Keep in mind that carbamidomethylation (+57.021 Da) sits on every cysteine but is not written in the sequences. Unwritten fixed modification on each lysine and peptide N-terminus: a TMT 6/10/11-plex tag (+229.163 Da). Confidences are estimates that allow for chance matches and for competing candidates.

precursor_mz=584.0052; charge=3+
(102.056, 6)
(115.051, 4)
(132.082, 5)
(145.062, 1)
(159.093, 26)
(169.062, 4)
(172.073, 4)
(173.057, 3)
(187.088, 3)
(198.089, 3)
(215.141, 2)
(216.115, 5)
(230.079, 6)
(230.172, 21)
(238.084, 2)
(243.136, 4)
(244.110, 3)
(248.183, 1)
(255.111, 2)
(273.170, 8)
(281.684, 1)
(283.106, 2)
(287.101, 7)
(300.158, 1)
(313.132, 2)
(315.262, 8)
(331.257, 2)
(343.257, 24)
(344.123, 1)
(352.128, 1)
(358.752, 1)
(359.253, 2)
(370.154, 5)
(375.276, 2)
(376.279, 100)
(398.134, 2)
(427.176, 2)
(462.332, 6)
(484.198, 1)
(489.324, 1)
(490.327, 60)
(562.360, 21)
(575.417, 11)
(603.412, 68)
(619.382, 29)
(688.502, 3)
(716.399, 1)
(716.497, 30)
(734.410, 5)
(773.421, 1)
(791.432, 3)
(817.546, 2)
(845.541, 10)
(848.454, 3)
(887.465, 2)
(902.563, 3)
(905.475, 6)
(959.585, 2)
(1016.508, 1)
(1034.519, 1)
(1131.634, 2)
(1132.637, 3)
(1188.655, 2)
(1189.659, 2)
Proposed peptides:
  LFILEGGGDGWK	confident
Mods: only the fixed ones | Explained intensity: 92% | Backbone bonds with an ion: 11 of 11 | Protein's organism: Desulfitobacterium hafniense
Fragment annotation:
y1: 376.279
b3: 603.412
b2: 490.327
b4: 716.497
y3: 619.382
imm(W): 159.093
b1: 343.257
cleaved tag: 230.172
y2: 562.360
a3: 575.417
b5: 845.541
a1: 315.262
y2-NH3^2: 273.170
int. GGGD: 287.101
int. GGD: 230.079
a2: 462.332
imm(E): 102.056
y7: 905.475
y4: 734.410
int. GW-CO: 216.115
int. GGG: 172.073
int. LE: 243.136
int. GG: 115.051
int. GD: 173.057
b6: 902.563
y5: 791.432
int. GW: 244.110
a4: 688.502
y6: 848.454
b9+i: 1132.637
y1-NH3: 359.253
b10+i: 1189.659
b9: 1131.634
a5: 817.546
b10: 1188.655
y7-H2O: 887.465
b7: 959.585
int. LE-CO: 215.141
y8-H2O: 1016.508
y4-H2O: 716.399
y8: 1034.519
int. GD-CO: 145.062
int. LEG: 300.158
y5-H2O: 773.421
y2^2: 281.684

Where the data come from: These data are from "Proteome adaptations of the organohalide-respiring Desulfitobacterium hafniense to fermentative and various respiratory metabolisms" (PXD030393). Sample source (organism): Desulfitobacterium hafniense DCB-2. Conditions of this sample: strain: DCB-2; material: cells; extract: OFF-Gel peptide fraction; fraction: 02. Digestion: trypsin. Measured on Orbitrap Fusion Lumos (HCD).